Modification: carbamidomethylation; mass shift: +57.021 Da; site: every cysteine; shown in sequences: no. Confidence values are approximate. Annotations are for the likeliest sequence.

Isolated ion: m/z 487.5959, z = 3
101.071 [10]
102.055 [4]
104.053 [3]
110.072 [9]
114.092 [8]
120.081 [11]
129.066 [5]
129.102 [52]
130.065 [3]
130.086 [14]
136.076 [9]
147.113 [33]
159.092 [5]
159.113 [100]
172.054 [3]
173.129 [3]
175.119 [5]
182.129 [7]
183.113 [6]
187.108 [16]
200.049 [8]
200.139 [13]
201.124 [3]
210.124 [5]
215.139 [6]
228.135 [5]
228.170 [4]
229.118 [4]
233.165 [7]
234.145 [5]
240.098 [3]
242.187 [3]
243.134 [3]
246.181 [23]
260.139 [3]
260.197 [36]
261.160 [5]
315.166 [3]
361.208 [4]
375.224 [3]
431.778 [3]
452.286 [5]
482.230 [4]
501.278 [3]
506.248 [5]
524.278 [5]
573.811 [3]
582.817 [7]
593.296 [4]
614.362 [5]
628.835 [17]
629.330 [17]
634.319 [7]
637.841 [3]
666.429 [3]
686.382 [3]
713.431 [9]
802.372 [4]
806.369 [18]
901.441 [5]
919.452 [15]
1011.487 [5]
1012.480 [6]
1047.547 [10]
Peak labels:
ion	m/z
y1 +K	147.113
y2 +V	246.181
y3 +D	361.208
y5 +SW	634.319
y7 +GD	806.369
y8 +L	919.452
y9 +K	1047.547
y9++	524.278
y10++ +V	573.811
y11++ +Q	637.841
b2 +SV	187.108
b3 +Q	315.166
y1-H2O	129.102
y1-NH3	130.086
y2-H2O	228.170
y8-H2O	901.441
y11-H2O++	628.835
y11-NH3++	629.330
a2	159.113
internal VQ-CO	200.139
internal VQ	228.135
internal KL	242.187
immonium Q	101.071
immonium W	159.092
Rank 1: SVQVKLGDSWDVK, 99%
Molecular formula: C65H105N17O21
Error: -0.8 ppm
From protein: Pancreatic adenocarcinoma up-regulated factor (ZG16B, Q96DA0)
Residues the ladder does not order: S1-V2, G7-D8, S9-W10

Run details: The sample material stems from Homo sapiens. Proteins were proteolysed with trypsin. Fragmentation = HCD.